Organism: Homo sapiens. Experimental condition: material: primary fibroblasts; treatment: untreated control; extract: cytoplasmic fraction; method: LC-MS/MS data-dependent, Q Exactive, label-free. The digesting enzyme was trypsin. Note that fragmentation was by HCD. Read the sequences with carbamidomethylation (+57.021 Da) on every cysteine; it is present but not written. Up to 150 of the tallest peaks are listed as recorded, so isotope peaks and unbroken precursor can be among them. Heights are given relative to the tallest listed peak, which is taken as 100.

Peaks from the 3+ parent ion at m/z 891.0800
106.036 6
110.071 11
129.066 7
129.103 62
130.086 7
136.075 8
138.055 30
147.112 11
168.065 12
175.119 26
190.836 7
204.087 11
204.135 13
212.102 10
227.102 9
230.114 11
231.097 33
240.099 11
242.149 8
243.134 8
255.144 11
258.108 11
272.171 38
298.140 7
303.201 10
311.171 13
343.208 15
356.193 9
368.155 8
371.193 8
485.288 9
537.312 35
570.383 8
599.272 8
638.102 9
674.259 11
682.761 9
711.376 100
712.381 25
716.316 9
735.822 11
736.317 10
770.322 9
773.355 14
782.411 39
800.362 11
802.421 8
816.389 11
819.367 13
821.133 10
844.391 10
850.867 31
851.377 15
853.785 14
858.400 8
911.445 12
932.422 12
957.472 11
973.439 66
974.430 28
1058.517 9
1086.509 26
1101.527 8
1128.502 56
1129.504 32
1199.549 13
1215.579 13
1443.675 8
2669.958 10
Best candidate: RGEAASGSGAELQEQAGCEAPEAAAPR selected as M+1 (fairly confident, 90%)
PTMs: only the fixed ones
Chemical formula: C106H172N36O43S
Monoisotopic mass: 2669.2100 Da
Bond coverage: 15 of 26
Neutral mass: 2670.218 Da (M+1 peak)
Order not fixed by the main ion series: R1-S8, Q13-Q15, P21-E22
Marked peaks: 129.066 -> int. GA | 175.119 -> y1 | 212.102 -> int. AAS-H2O | 227.102 -> int. PE | 230.114 -> int. AAS | 240.099 -> int. QE-H2O | 242.149 -> int. LQ | 243.134 -> int. EL | 255.144 -> y2-NH3 | 258.108 -> int. QE | 272.171 -> y2 | 298.140 -> int. EAP | 311.171 -> int. AAAP | 343.208 -> y3 | 356.193 -> y7(2+) | 371.193 -> int. ELQ | 485.288 -> y5 | 599.272 -> b13-NH3(2+) | 711.376 -> y7 | 712.381 -> y7 isotope | 716.316 -> b8 | 773.355 -> b9 | 782.411 -> y8 | 800.362 -> b17(2+) | 816.389 -> a10 | 844.391 -> b10 | 911.445 -> y9 | 973.439 -> b11 | 1058.517 -> a12 | 1086.509 -> b12 | 1128.502 -> y11 | 1129.504 -> y11 isotope | 1199.549 -> y12